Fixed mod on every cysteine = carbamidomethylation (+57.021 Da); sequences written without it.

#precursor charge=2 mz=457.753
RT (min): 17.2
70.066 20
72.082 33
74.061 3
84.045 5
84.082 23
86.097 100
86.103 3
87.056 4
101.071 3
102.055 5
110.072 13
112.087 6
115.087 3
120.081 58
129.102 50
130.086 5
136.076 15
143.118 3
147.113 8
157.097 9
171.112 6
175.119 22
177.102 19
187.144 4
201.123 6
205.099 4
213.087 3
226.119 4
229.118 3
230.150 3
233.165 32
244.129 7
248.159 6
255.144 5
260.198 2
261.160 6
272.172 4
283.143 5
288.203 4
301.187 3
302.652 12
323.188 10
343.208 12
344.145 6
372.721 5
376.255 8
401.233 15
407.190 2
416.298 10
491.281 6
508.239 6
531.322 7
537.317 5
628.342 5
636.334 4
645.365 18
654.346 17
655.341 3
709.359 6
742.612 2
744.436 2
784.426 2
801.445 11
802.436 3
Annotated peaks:
y1 +K: 147.113
y2 +T: 248.159
y3 +K: 376.255
y4 +D: 491.281
y5 +Y: 654.346
b2 +LF: 261.160
y1-H2O: 129.102
y1-NH3: 130.086
y2-H2O: 230.150
y5-H2O: 636.334
a2: 233.165
int. YDK: 407.190
int. YDKT: 508.239
imm. T: 74.061
imm. K-NH3: 84.082
imm. L/I: 86.097
imm. F: 120.081
imm. Y: 136.076
Top candidate: LFYDKTK (very high)
Modified residues: none
Elemental formula: C44H67N9O12
Monoisotopic mass: 913.4909 Da
Bond coverage: 5 of 6
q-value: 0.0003
From protein: Expressed conserved protein (EmuJ_000756700, A0A068YCT4)
Looks chimeric with: LGVNDKLR/2 at m/z 457.77, with b2 171.112, y1 175.119, y2 288.203, y3 416.298, y4 531.322, y5 645.365, y6 744.436

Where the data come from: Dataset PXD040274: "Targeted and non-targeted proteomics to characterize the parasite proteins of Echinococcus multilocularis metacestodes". Sample source (organism): Echinococcus multilocularis. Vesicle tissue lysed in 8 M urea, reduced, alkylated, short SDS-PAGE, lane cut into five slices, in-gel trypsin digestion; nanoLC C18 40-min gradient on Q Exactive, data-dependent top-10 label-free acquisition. Recorded for this sample: material: metacestode vesicle tissue; method: nanoLC C18, Q Exactive, data-dependent label-free. Digestion protease: trypsin. Fragmentation type: HCD.